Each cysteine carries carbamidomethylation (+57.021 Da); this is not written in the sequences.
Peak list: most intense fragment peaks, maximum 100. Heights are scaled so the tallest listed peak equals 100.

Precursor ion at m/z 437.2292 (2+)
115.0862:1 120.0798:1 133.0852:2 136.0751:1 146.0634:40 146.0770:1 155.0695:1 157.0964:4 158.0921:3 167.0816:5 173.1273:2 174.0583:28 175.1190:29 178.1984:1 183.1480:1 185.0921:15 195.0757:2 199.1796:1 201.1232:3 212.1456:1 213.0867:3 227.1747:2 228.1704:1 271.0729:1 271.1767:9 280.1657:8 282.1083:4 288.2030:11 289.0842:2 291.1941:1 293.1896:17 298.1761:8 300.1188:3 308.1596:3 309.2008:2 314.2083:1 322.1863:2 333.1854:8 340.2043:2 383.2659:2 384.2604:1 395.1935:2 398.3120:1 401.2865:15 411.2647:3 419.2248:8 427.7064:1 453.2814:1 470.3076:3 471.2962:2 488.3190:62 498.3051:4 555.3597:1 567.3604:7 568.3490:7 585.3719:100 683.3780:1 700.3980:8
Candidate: (ac)-MDPSLLR
Confidence: very strong, 99%
PTMs: acetylation on the N-terminus
Formula: C37H64N10O12S
Intensity explained: 88%
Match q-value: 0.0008
Protein: General transcription factor IIE subunit 2 (Gtf2e2, Q9D902)
Protein's organism: Mus musculus
Order not fixed by the main ion series: none
Fragment annotation: 175.1190 is y1 | 288.2030 is y2 | 401.2865 is y3 | 488.3190 is y4 | 585.3719 is y5 | 293.1896 is y5(2+) | 700.3980 is y6 | 174.0583 is b1 | 289.0842 is b2 | 158.0921 is y1-NH3 | 271.1767 is y2-NH3 | 384.2604 is y3-NH3 | 470.3076 is y4-H2O | 471.2962 is y4-NH3 | 567.3604 is y5-H2O | 568.3490 is y5-NH3 | 683.3780 is y6-NH3 | 271.0729 is b2-H2O | 146.0634 is a1 | 157.0964 is int PS-CO | 167.0816 is int PS-H2O | 173.1273 is int SL-CO | 185.0921 is int PS | 199.1796 is int LL-CO | 201.1232 is int SL | 213.0867 is int DP | 227.1747 is int LL | 280.1657 is int PSL-H2O | 282.1083 is int DPS-H2O | 298.1761 is int PSL | 300.1188 is int DPS | 314.2083 is int SLL

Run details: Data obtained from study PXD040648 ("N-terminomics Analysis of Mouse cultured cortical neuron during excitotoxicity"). Sample origin: Mus musculus. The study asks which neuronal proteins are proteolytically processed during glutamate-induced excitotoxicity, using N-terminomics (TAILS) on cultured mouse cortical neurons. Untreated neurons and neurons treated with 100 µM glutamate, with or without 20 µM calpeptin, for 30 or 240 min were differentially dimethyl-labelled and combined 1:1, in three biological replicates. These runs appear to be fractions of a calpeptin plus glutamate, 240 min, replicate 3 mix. Conditions of this sample: strain: C57BL/6; material: primary cortical neurons (embryonic, 7 days in vitro); medium: neurobasal medium with B27; extract: N-terminal peptide enrichment (TAILS); fraction: fraction 1. Peptides were generated by digestion with trypsin. Run on LTQ Orbitrap, fragmented with HCD.